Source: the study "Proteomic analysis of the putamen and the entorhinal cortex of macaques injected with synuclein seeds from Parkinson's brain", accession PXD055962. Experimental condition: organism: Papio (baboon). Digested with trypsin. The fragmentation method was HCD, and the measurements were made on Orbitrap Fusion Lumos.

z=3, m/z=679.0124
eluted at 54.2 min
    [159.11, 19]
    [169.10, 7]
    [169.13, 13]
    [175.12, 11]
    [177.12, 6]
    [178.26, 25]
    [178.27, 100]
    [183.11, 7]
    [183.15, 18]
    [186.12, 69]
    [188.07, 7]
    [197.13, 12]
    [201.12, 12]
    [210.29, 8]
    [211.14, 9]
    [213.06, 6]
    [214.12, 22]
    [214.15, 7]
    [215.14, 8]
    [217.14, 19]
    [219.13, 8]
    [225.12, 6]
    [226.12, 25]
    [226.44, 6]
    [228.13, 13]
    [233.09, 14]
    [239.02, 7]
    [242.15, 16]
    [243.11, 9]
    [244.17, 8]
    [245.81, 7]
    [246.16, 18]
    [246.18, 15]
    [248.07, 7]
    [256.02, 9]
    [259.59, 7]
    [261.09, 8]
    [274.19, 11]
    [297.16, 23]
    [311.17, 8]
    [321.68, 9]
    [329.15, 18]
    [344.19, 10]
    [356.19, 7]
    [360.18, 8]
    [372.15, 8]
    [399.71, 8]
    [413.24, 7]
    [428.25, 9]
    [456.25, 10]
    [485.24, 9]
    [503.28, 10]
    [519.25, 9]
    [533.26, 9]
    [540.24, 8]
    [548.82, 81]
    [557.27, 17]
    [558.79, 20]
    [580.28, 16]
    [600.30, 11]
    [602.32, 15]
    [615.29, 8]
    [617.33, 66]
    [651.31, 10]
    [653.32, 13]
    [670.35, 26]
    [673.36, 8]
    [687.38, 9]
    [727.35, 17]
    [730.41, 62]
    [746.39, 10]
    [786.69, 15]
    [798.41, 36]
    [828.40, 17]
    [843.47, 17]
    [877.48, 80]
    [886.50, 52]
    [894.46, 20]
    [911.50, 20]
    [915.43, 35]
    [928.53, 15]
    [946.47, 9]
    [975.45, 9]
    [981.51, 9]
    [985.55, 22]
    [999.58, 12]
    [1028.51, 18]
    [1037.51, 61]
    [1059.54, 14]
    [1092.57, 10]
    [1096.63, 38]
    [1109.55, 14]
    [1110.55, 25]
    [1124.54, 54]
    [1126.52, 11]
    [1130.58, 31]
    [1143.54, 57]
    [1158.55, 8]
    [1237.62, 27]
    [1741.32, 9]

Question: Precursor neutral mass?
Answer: Taking the proton mass 1.00728 off the m/z and then multiplying by 3 gives 2034.015 Da.

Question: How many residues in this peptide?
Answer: Peptide length = 17 residues.

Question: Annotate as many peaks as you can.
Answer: 246.18 y2 +VK, 503.28 y4 +QE, 617.33 y5 +N, 730.41 y6 +I, 877.48 y7 +F, 1037.51 y8 +C(+57.02), 519.25 y8++, 1124.54 y9 +S, 1237.62 y10 +L, 186.12 b2 +GK, 557.27 b5 +ENQ, 670.35 b6 +L, 798.41 b7 +Q, 399.71 b7++, 911.50 b8 +L, 456.25 b8++, 1158.55 b10 +SC(+57.02), 600.30 y5-NH3, 169.10 b2-NH3, 297.16 b3-H2O, 540.24 b5-NH3, 894.46 b8-NH3, 356.19 NQL internal, 372.15 ENQ internal, 485.24 ENQL internal

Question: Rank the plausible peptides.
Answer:
- GKENQLQLSC(+57.02)FINQEVK, secure, 99%

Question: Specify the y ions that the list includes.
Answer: y2, y4, y5, y6, y7, y8, y9 and y10.